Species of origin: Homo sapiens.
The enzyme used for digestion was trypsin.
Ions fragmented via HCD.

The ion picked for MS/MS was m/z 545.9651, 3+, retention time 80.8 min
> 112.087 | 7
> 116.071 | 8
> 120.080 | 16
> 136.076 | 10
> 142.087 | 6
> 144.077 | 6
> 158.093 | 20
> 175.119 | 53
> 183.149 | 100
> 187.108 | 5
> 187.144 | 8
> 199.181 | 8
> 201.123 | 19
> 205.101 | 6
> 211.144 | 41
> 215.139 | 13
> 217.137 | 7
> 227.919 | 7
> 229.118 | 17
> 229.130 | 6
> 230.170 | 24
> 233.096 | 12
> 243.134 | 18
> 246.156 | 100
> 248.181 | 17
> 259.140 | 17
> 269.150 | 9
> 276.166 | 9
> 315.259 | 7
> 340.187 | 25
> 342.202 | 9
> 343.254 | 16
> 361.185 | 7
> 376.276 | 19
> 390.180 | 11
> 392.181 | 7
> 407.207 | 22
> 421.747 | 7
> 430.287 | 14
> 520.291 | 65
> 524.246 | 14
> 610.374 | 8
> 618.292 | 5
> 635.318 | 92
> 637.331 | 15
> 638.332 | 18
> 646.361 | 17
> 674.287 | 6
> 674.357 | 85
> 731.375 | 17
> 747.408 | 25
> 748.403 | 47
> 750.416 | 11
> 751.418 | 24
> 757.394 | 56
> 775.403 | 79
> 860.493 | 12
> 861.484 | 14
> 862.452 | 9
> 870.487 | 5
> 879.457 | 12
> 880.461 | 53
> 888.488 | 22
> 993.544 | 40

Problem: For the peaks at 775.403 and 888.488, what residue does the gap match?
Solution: With a residue mass of 113.084, leucine or isoleucine (L/I) matches the gap of 113.085.

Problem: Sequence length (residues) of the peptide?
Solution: Residue count: 12.

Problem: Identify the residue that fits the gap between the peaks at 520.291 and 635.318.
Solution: Spacing 115.027 -> aspartate (D), residue mass 115.027.

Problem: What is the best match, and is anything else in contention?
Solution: [+229.1629]-LSDETLIDIMTR, 0.99

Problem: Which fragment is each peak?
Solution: 635.318 (y5), 674.357 (b4), 775.403 (b5), 520.291 (y4), 757.394 (b5-H2O), 175.119 (y1), 748.403 (y6), 747.408 (a5), 230.170 (tag ion), 888.488 (b6), 407.207 (y3), 158.093 (y1-NH3), 201.123 (ID-CO internal), 731.375 (y6-NH3), 646.361 (a4), 259.140 (y2-NH3), 229.118 (ID internal), 343.254 (b1), 861.484 (y7), 430.287 (b2), 215.139 (TL internal), 860.493 (a6), 233.096 (MT internal), 390.180 (y3-NH3), 276.166 (y2), 342.202 (LID internal), 187.144 (TL-CO internal), 112.087 (imm R-NH3), 315.259 (a1), 205.101 (MT-CO internal), 618.292 (y5-NH3)

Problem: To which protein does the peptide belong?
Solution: Hexokinase-1 (HK1, P19367), residues 31 to 42.